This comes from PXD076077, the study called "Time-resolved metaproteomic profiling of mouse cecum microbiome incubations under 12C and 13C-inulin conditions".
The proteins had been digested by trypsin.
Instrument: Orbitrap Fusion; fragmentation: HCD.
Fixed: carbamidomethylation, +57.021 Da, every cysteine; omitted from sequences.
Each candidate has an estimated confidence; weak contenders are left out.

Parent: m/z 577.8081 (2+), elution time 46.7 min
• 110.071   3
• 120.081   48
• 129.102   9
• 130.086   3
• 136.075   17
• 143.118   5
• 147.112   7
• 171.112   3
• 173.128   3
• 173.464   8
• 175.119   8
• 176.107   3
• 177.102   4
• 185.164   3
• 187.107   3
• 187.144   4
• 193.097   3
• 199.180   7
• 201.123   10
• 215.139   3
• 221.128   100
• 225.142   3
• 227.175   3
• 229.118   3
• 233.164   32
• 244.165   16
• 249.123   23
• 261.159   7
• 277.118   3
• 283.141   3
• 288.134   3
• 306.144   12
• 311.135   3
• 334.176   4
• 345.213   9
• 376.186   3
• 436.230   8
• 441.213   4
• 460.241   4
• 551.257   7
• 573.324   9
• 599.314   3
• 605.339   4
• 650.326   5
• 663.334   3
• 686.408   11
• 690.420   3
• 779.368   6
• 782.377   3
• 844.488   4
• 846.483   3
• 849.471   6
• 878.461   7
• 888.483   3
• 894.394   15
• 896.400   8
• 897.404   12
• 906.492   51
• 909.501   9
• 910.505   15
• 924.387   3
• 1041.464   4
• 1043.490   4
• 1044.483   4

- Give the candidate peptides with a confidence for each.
  1. TFGYILDTPK | 0.99

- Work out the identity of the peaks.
  147.112: y1 +K, 244.165: y2 +P, 345.213: y3 +T, 460.241: y4 +D, 573.324: y5 +L, 686.408: y6 +I, 849.471: y7 +Y, 906.492: y8 +G, 249.123: b2 +TF, 306.144: b3 +G, 129.102: y1-H2O, 130.086: y1-NH3, 888.483: y8-H2O, 288.134: b3-H2O, 221.128: a2, 199.180: int. IL-CO, 201.123: int. LD-CO, 227.175: int. IL, 229.118: int. LD, 334.176: int. GYI, 120.081: immonium F, 136.075: immonium Y

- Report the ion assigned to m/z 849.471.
  It is y7 at m/z 849.471: the last 7 residues (YILDTPK), charge 1+.

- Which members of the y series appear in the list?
  y1, y2, y3, y4, y5, y6, y7 and y8.

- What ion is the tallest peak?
  The signal at m/z 221.128 corresponds to a2, namely the first 2 residues (TF), charge 1+, minus CO.

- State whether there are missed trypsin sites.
  Missed sites: 0.